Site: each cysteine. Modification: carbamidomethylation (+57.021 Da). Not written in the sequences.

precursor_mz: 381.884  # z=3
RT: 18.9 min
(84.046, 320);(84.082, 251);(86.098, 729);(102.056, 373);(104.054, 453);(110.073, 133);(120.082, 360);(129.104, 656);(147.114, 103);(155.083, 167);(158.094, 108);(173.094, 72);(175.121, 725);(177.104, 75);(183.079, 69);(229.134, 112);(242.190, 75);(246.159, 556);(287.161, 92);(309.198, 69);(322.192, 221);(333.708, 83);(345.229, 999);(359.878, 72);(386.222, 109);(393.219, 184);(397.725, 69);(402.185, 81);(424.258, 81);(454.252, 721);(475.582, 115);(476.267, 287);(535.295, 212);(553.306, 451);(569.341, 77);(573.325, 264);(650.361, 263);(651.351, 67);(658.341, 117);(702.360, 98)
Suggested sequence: EALKEPMVAR
How sure: 99%
Could also be: n/a
Modifications: none; From protein: Spectrin alpha chain, non-erythrocytic 1 (SPTAN1, Q13813)
Peaks accounted for: 84.046 Imm-E-H2O; 84.082 Imm-K-NH3; 86.098 Imm-L/I; 102.056 a1; 104.054 Imm-M; 158.094 y1-NH3; 173.094 a2; 175.121 y1; 183.079 b2-H2O; 229.134 y2-NH3; 242.190 int. LK; 246.159 y2; 345.229 y3; 424.258 b4-H2O; 476.267 y4; 553.306 b5-H2O; 573.325 y5; 650.361 b6-H2O

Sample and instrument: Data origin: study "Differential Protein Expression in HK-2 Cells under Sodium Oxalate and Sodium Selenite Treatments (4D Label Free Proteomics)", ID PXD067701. Sample species: Homo sapiens. Conditions of this sample: strain: HK-2; material: cells; treatment: sodium oxalate. Peptides were produced with trypsin as the protease. Mass spectrometer: Q Exactive. Fragmentation method: HCD.